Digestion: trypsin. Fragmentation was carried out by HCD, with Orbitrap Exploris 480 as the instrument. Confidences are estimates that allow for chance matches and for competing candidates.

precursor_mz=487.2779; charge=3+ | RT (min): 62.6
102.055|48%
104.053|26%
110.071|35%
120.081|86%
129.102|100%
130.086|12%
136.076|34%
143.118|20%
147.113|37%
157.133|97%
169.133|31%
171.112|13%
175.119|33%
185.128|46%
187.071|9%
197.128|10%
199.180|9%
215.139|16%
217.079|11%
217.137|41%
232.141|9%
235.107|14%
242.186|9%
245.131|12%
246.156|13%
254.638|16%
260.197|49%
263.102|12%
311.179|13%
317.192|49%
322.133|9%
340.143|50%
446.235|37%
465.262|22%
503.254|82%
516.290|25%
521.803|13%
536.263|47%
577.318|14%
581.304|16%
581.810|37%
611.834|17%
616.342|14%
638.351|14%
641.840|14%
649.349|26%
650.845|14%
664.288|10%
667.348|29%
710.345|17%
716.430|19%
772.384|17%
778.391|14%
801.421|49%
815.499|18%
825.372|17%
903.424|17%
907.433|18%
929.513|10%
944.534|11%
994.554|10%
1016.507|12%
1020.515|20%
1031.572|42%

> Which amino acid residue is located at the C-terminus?
That is lysine (K).

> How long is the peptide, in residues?
Number of residues: 13.

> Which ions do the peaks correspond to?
[(129.102, "y1-H2O"), (157.133, "a2"), (260.197, "y2"), (102.055, "Imm-E"), (185.128, "b2"), (1031.572, "y9"), (581.810, "y10++"), (147.113, "y1"), (104.053, "Imm-M"), (716.430, "y6"), (815.499, "y7"), (638.351, "y11++"), (130.086, "y1-NH3"), (944.534, "y8"), (242.186, "y2-H2O")]

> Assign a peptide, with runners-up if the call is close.
ALIMSEVNVKDIK
Confidence: 99%
Looks chimeric with: AMHPVLEELKGQIGEAAR (4+), giving y1 175.119, y2 246.156, y3 317.192, b3 340.143, y4 446.235, y5 503.254, b5 536.263, y6 616.342, b6 649.349, b7 778.391, y8 801.421, b8 907.433, y9 929.513, b9 1020.515